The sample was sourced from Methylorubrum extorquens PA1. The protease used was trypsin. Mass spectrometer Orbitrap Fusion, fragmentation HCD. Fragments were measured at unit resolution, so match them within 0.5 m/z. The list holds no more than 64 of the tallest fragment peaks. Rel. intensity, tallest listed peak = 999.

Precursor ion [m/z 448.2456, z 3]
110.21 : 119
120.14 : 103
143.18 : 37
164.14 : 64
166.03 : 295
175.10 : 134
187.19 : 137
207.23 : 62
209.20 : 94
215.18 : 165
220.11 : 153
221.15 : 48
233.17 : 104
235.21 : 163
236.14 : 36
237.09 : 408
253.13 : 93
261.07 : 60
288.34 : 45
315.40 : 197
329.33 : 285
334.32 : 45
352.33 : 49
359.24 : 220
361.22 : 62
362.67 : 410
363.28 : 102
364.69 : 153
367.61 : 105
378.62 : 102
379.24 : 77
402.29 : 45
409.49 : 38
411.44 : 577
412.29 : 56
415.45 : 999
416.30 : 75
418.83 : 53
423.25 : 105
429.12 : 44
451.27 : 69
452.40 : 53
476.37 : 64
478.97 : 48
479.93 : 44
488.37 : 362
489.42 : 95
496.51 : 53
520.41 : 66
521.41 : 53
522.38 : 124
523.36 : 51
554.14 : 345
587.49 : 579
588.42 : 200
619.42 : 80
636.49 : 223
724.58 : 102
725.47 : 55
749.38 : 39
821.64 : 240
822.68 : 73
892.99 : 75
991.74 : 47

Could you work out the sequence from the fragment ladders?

The neutral mass calculated from the precursor m/z 448.2456 and charge 3+ is 1341.715 Da.

Start at 19.018 (water plus a proton) and follow the y series from the C-terminus:
y1 175.10: +156.08 = R
y2 288.34: +113.24 = L/I
y3 359.24: +70.90 = A
y4 488.37: +129.13 = E
y5 587.49: +99.12 = V
y6 724.58: +137.09 = H
y7 821.64: +97.06 = P
y9 991.74: +170.10 = a gap that could be A + V, or G + L/I
Between the last y ion and the whole peptide (MH+): 350.98 = unidentified residues

b ladder, starting at 1.007 for a proton, read from the N-terminus:
b2 237.09: +236.08 = a gap that could be H + V
b3 352.33: +115.24 = D
b4 451.27: +98.94 = V
b5 522.38: +71.11 = A
b6 619.42: +97.04 = P

These singly charged ions give only part of the sequence: (236.08 Da)DVAPHVEALR. I and L are not distinguished.

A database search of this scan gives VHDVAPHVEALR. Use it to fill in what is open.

- VH: calculated 236.127, observed 236.08
Its calculated mass is 1341.715 Da, and the precursor gives 1341.715.

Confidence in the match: 0.99
Explained peaks: y1 175.10, y2 288.34, y3 359.24, y4 488.37, y5 587.49, y6 724.58, y6(2+) 362.67, y7 821.64, y7(2+) 411.44, y9 991.74, y9(2+) 496.51, y10(2+) 554.14, y11(3+) 415.45, b2 237.09, b3 352.33, b4 451.27, b5 522.38, b6 619.42, b7(2+) 378.62, b7(3+) 253.13, b3-H2O 334.32, a2 209.20, a4 423.25, imm(H) 110.21, y4+i 489.42, b5+i 523.36, y5+i 588.42, y6+i 725.47, y7+i 822.68